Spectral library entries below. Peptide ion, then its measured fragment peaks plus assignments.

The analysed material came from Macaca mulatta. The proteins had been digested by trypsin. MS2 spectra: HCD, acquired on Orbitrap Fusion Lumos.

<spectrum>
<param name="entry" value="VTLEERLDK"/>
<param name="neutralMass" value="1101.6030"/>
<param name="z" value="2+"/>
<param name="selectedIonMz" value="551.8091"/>
<peak_list>
  <pt mz="110.071" rel="8"/>
  <pt mz="128.107" rel="11"/>
  <pt mz="129.102" rel="18" label="y(1)-H2O"/>
  <pt mz="130.086" rel="10" label="y(1)-NH3"/>
  <pt mz="133.043" rel="5"/>
  <pt mz="147.113" rel="13" label="y(1)"/>
  <pt mz="170.060" rel="5"/>
  <pt mz="173.128" rel="45" label="a(2)"/>
  <pt mz="175.119" rel="5"/>
  <pt mz="178.217" rel="22"/>
  <pt mz="183.114" rel="6" label="b(2)-H2O"/>
  <pt mz="187.144" rel="8" label="internal TL-CO"/>
  <pt mz="201.123" rel="33" label="b(2)"/>
  <pt mz="215.139" rel="7" label="internal TL"/>
  <pt mz="296.197" rel="13" label="b(3)-H2O"/>
  <pt mz="302.219" rel="5"/>
  <pt mz="351.012" rel="5"/>
  <pt mz="450.462" rel="5"/>
  <pt mz="451.752" rel="38" label="y(7)++"/>
  <pt mz="456.183" rel="7"/>
  <pt mz="477.699" rel="17"/>
  <pt mz="493.276" rel="9"/>
  <pt mz="502.276" rel="55" label="y(8)++"/>
  <pt mz="507.766" rel="6"/>
  <pt mz="529.732" rel="5"/>
  <pt mz="531.326" rel="10" label="y(4)"/>
  <pt mz="542.809" rel="9" label="precursor-H2O++"/>
  <pt mz="660.370" rel="20" label="y(5)"/>
  <pt mz="690.639" rel="5"/>
  <pt mz="720.895" rel="5"/>
  <pt mz="756.391" rel="7"/>
  <pt mz="771.406" rel="7" label="y(6)-H2O"/>
  <pt mz="774.397" rel="8"/>
  <pt mz="789.411" rel="59" label="y(6)"/>
  <pt mz="857.416" rel="6"/>
  <pt mz="884.489" rel="9" label="y(7)-H2O"/>
  <pt mz="902.495" rel="100" label="y(7)"/>
  <pt mz="956.506" rel="17" label="b(8)"/>
  <pt mz="1003.543" rel="41" label="y(8)"/>
  <pt mz="1074.562" rel="5"/>
</peak_list>
</spectrum>
Match probability: 99%

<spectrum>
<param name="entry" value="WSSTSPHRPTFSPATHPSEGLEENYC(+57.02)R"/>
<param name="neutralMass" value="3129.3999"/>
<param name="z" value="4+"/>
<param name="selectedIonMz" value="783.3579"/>
<peak_list>
  <pt mz="159.092" rel="87" label="Imm-W"/>
  <pt mz="170.060" rel="13"/>
  <pt mz="178.204" rel="37"/>
  <pt mz="178.224" rel="29"/>
  <pt mz="228.113" rel="12"/>
  <pt mz="246.124" rel="11" label="a(2)"/>
  <pt mz="257.093" rel="20"/>
  <pt mz="274.119" rel="13" label="b(2)"/>
  <pt mz="343.139" rel="10" label="b(3)-H2O"/>
  <pt mz="612.259" rel="11" label="y(4)"/>
  <pt mz="677.293" rel="50" label="y(11)++"/>
  <pt mz="710.994" rel="10"/>
  <pt mz="741.298" rel="14" label="y(5)"/>
  <pt mz="753.365" rel="9"/>
  <pt mz="774.610" rel="18"/>
  <pt mz="774.850" rel="17"/>
  <pt mz="775.101" rel="16"/>
  <pt mz="779.101" rel="31" label="precursor-NH3++++"/>
  <pt mz="779.353" rel="42" label="precursor-NH3++++ isotope"/>
  <pt mz="796.374" rel="9"/>
  <pt mz="809.470" rel="9"/>
  <pt mz="812.378" rel="9" label="b(15)-NH3++"/>
  <pt mz="861.411" rel="17" label="y(22)+++"/>
  <pt mz="861.735" rel="31"/>
  <pt mz="870.342" rel="22" label="y(6)"/>
  <pt mz="880.402" rel="15" label="y(15)++"/>
  <pt mz="881.418" rel="17"/>
  <pt mz="890.413" rel="16" label="y(23)+++"/>
  <pt mz="924.094" rel="11" label="y(24)+++"/>
  <pt mz="924.422" rel="22" label="y(24)+++ isotope"/>
  <pt mz="947.439" rel="9"/>
  <pt mz="953.102" rel="32" label="y(25)+++"/>
  <pt mz="976.452" rel="10"/>
  <pt mz="982.114" rel="36" label="y(26)+++"/>
  <pt mz="982.449" rel="73" label="y(26)+++ isotope"/>
  <pt mz="1040.446" rel="26" label="y(8)"/>
  <pt mz="1096.981" rel="9"/>
  <pt mz="1169.496" rel="17" label="y(9)"/>
  <pt mz="1256.522" rel="26" label="y(10)"/>
  <pt mz="1353.575" rel="100" label="y(11)"/>
</peak_list>
</spectrum>
Match probability: 99%